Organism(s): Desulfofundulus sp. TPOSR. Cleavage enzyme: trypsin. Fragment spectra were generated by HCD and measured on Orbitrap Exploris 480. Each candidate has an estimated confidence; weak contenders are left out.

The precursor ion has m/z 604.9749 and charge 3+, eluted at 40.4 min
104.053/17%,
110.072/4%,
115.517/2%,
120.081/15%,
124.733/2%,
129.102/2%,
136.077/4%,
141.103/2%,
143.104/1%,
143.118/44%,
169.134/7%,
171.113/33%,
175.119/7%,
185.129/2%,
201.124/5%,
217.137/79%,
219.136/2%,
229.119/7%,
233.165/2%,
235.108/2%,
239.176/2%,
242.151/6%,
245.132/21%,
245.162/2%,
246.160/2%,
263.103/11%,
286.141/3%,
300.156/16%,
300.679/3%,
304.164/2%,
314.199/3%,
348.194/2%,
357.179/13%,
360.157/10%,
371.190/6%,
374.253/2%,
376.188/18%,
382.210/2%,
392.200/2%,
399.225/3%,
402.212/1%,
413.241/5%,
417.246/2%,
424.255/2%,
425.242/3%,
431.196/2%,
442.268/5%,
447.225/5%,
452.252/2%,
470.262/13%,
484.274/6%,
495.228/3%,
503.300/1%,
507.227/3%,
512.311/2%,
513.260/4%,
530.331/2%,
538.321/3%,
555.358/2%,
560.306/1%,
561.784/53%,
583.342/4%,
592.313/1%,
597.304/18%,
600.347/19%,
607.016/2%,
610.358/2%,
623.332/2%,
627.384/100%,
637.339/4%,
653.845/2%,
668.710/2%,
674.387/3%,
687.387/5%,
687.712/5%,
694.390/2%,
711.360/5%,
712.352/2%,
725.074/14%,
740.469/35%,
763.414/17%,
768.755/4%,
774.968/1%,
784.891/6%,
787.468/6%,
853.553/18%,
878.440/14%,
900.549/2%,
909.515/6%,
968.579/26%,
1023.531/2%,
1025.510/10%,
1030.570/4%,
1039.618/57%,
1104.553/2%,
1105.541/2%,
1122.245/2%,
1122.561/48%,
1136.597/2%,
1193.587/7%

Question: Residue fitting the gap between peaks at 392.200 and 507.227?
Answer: Peak-to-peak difference 115.027; matches aspartate (D), residue mass 115.027.

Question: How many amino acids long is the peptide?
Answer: 15 residues long.

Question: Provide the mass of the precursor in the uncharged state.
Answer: 1811.903 Da, where the mass equals 3 times (m/z − 1.00728).

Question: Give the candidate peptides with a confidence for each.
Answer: MLFDLAPFN(deam)YPEKAR
Estimated confidence: 0.99

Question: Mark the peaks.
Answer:
mz,ion
175.119,y1
246.160,y2
374.253,y3
503.300,y4
600.347,y5
300.679,y5 2+
763.414,y6
382.210,y6 2+
878.440,y7
1025.510,y8
513.260,y8 2+
1122.561,y9
561.784,y9 2+
1193.587,y10
597.304,y10 2+
653.845,y11 2+
711.360,y12 2+
784.891,y13 2+
245.132,b2
392.200,b3
507.227,b4
1104.553,y9-H2O
1105.541,y9-NH3
217.137,a2
300.156,internal DLA
360.157,internal PFN(deam)
376.188,internal LFD
431.196,internal APFN(deam)
447.225,internal FDLA
104.053,immonium M
120.081,immonium F
136.077,immonium Y

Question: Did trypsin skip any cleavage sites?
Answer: Yes, 1; the enzyme did not cut after K13.

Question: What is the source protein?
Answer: Adenine deaminase (ade, A0A1M6IH43, Desulfofundulus thermosubterraneus), residues 374 to 388.